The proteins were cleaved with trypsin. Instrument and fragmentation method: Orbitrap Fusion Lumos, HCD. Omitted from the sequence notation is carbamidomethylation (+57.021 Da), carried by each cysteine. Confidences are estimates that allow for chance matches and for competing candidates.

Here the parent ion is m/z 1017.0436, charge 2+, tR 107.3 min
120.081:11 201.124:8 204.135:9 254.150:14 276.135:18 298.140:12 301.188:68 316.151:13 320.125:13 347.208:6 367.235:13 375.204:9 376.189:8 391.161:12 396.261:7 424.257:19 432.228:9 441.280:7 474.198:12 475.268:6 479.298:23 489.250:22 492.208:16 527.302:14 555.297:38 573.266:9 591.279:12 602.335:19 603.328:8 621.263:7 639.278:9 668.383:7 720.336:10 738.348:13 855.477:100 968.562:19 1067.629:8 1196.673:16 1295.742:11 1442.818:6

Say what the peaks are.
204.135: y2; 301.188: y3; 432.228: y4; 489.250: y5; 602.335: y6; 855.477: y9; 968.562: y10; 1067.629: y11; 1196.673: y12; 1295.742: y13; 1442.818: y14; 201.124: b2; 316.151: b3; 591.279: b6; 738.348: b7; 298.140: b3-H2O; 573.266: b6-H2O; 720.336: b7-H2O; 254.150: internal PGV; 276.135: internal FGA; 320.125: internal DFG; 367.235: internal VIPG; 375.204: internal GAFV; 376.189: internal FVE; 391.161: internal DFGA; 424.257: internal PGVLG; 555.297: internal PGVLGM; 120.081: imm. F

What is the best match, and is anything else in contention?
VTDFGAFVEVIPGVLGMPGK (0.99)

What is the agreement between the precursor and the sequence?
The calculated m/z equals 1017.0424; accordingly, the error equals +1.1 ppm.